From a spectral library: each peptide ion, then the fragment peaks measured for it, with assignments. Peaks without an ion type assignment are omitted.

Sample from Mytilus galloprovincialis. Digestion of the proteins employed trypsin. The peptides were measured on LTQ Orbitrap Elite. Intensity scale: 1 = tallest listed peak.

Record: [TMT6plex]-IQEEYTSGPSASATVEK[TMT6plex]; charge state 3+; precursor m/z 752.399
230.170 (1.000) <tag ion>
376.275 (0.542) <y1>
136.076 (0.224) <immonium Y>
729.397 (0.208) <b4>
505.320 (0.121) <y2>
604.385 (0.104) <y3>
892.459 (0.103) <b5>
343.256 (0.103) <b1>
1137.557 (0.102) <b8>
705.434 (0.099) <y4>
600.353 (0.092) <b3>
993.505 (0.073) <b6>
How sure: confident